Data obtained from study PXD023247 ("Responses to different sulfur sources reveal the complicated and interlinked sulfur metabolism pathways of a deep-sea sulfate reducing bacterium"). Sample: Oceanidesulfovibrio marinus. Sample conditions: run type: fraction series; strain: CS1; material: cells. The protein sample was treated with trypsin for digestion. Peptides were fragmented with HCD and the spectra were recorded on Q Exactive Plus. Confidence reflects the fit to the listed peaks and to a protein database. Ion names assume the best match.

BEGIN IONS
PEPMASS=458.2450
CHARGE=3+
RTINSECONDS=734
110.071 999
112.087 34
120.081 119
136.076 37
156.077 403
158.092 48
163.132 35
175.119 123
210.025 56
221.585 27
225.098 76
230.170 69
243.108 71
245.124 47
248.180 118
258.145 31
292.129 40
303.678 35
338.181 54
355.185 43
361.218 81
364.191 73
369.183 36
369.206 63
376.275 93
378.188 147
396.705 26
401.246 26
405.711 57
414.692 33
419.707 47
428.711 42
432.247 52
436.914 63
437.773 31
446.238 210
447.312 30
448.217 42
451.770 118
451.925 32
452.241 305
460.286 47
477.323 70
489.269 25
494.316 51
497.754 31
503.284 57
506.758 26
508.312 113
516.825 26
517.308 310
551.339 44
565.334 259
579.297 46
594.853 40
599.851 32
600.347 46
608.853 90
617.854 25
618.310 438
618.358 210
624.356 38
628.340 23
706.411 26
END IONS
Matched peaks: 175.119 is y1 +R; 460.286 is y4 +VVS; 517.308 is y5 +G; 618.358 is y6 +T; 432.247 is b2 +[+229.1629]-MA; 503.284 is b3 +A; 618.310 is b4 +D; 378.188 is b5²⁺ +H; 428.711 is b6²⁺ +T; 506.758 is b8²⁺ +GV; 158.092 is y1-NH3; 245.124 is y2-NH3; 600.347 is y6-H2O; 369.206 is y7-H2O²⁺; 369.183 is b5-H2O²⁺; 419.707 is b6-H2O²⁺; 448.217 is b7-H2O²⁺; 497.754 is b8-H2O²⁺; 452.241 is prec-H2O³⁺; 258.145 is internal TGV; 110.071 is imm. H; 112.087 is imm. R-NH3; 230.170 is whole tag
Candidate sequences:
  [+229.1629]-MAADHTGVVSR [99%]
Modifications: a TMT 6/10/11-plex tag on the N-terminus; Cleavages seen: 8 of 10; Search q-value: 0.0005; From protein: Alkyl hydroperoxide reductase C (DQK91_12665, A0A6P1ZEE0); Taxon: Oceanidesulfovibrio marinus; Measured neutral mass: 1371.713 Da; Residues whose order the peaks leave open: M1-A2, V9-S10